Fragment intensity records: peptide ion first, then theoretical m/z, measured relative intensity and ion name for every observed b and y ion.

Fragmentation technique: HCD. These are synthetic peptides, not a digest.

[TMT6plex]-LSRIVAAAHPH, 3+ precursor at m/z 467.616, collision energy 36
156.077  100 <y1>
253.130  76 <y2>
293.697  9 <b3(2+)>
343.254  3 <b1>
350.239  2 <b4(2+)>
399.774  3 <b5(2+)>
430.286  3 <b2>
435.292  9 <b6(2+)>
470.811  47 <b7(2+)>
506.329  90 <b8(2+)>
532.263  1 <y5>
574.859  34 <b9(2+)>
586.387  2 <b3>
603.300  3 <y6>
798.540  1 <b5>
869.577  2 <b6>
940.614  14 <b7>
1011.651  41 <b8>

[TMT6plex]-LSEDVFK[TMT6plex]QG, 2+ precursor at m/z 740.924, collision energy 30
343.254  58 <b1>
430.286  16 <b2>
559.329  24 <b3>
561.356  30 <y3>
639.379  95 <b7(2+)>
674.356  100 <b4>
703.408  71 <b8(2+)>
708.424  36 <y4>
773.424  29 <b5>
807.493  70 <y5>
920.493  21 <b6>
922.520  17 <y6>
1051.562  10 <y7>
1138.594  64 <y8>

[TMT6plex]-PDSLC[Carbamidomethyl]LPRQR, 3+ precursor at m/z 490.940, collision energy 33
175.119  44 <y1>
278.669  12 <y4(2+)>
303.178  11 <y2>
335.211  7 <y5(2+)>
415.227  5 <y6(2+)>
442.250  72 <b2>
471.769  4 <y7(2+)>
515.285  100 <y8(2+)>
529.282  58 <b3>
556.331  21 <y4>
572.798  7 <y9(2+)>
584.821  14 <b8(2+)>
642.366  58 <b4>
648.850  25 <b9(2+)>
669.415  4 <y5>
802.397  35 <b5>
915.481  5 <b6>
1012.534  4 <b7>

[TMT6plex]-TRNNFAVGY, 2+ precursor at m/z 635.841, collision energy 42
182.081  84 <y1>
239.103  53 <y2>
331.218  18 <b1>
358.206  100 <b4(2+)>
431.740  92 <b5(2+)>
467.259  71 <b6(2+)>
487.319  12 <b2>
516.793  8 <b7(2+)>
545.304  4 <b8(2+)>
601.362  10 <b3>
715.405  47 <b4>
862.473  53 <b5>
933.510  49 <b6>
940.464  4 <y8>
1089.600  4 <b8>

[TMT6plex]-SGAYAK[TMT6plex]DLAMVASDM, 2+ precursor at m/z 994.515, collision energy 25
265.085  2 <y2>
317.202  4 <b1>
352.117  2 <y3>
374.224  1 <b2>
423.154  3 <y4>
445.261  4 <b3>
522.223  4 <y5>
576.327  39 <b7(2+)>
608.324  4 <b4>
632.869  11 <b8(2+)>
653.263  4 <y6>
668.387  26 <b9(2+)>
679.361  4 <b5>
724.300  1 <y7>
733.908  54 <b10(2+)>
783.442  99 <b11(2+)>
818.960  77 <b12(2+)>
837.384  5 <y8>
862.476  38 <b13(2+)>
919.990  100 <b14(2+)>
1036.619  2 <b6>
1151.646  6 <b7>
1264.730  1 <b8>
1335.767  2 <b9>

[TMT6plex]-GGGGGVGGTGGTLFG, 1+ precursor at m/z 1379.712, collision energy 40
223.108  3 <y2>
287.192  25 <b1>
344.213  19 <b2>
401.235  21 <b3>
458.256  39 <b4>
515.278  100 <b5>
614.346  29 <b6>
671.367  26 <b7>
728.389  19 <b8>
829.437  7 <b9>
886.458  10 <b10>
943.479  11 <b11>
1044.527  4 <b12>

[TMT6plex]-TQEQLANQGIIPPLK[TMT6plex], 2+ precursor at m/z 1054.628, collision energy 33
331.218  3 <b1>
376.276  14 <y1>
459.276  4 <b2>
489.360  2 <y2>
586.413  9 <y3>
588.319  6 <b3>
683.465  100 <y4>
716.378  9 <b4>
796.549  7 <y5>
829.462  7 <b5>
900.499  6 <b6>
966.655  2 <y7>
1014.542  3 <b7>
1142.600  3 <b8>
1199.622  4 <b9>
1312.706  7 <b10>
1425.790  8 <b11>

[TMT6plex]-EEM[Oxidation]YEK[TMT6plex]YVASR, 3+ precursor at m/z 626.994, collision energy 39
175.119  100 <y1>
262.151  16 <y2>
333.188  20 <y3>
359.213  61 <b1>
432.257  10 <y4>
476.793  48 <y6(2+)>
488.255  55 <b2>
541.314  10 <y7(2+)>
595.320  20 <y5>
622.845  29 <y8(2+)>
635.291  16 <b3>
642.831  26 <b6(2+)>
724.363  16 <b7(2+)>
773.897  12 <b8(2+)>
809.415  10 <b9(2+)>
852.931  22 <b10(2+)>